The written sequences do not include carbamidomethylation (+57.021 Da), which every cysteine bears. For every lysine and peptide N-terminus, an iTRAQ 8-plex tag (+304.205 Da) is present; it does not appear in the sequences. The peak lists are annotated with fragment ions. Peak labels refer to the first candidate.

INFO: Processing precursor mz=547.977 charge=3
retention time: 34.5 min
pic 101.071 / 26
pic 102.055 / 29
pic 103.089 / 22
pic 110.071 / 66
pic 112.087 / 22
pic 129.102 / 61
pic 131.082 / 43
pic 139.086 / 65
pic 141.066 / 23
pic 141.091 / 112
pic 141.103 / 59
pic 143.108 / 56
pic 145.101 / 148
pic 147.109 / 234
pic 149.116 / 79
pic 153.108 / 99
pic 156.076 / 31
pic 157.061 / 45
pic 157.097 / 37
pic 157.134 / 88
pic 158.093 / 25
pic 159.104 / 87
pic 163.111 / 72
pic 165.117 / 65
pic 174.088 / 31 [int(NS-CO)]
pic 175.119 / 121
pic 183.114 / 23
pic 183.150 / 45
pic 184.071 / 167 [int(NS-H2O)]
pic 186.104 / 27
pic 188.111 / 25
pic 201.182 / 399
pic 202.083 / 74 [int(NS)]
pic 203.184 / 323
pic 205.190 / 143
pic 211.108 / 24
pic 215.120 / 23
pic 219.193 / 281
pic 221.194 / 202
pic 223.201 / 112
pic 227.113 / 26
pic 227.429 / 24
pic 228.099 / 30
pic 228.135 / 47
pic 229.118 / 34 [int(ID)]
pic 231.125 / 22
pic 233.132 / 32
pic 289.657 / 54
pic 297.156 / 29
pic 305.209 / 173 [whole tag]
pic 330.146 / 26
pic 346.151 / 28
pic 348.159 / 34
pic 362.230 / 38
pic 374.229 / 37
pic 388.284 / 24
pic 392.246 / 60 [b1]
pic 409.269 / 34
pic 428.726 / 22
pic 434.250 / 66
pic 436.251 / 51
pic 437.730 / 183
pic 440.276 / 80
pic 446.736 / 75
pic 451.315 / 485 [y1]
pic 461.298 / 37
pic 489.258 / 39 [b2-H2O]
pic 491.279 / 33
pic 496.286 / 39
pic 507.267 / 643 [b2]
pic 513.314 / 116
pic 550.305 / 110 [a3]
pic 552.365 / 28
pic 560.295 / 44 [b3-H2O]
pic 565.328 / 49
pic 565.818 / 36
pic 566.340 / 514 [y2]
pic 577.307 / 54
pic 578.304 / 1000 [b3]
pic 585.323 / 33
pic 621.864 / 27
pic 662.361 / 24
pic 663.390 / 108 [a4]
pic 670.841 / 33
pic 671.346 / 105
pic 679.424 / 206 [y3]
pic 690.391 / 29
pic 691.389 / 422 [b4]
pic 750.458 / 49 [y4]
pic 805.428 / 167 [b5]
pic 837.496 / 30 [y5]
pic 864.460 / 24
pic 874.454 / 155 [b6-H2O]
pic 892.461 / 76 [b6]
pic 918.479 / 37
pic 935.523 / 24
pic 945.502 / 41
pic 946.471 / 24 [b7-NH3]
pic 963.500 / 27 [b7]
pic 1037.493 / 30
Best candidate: SDALNSAIDK
Confidence in the match: secure
Measured neutral mass: 1640.909 Da

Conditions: In terms of species, the sample is from Capra hircus. Sample conditions: strain: Anhui white goat; material: ovary; itraq mix: prepubertal and pubertal ovaries. Digestion enzyme: trypsin. MS used: Q Exactive HF.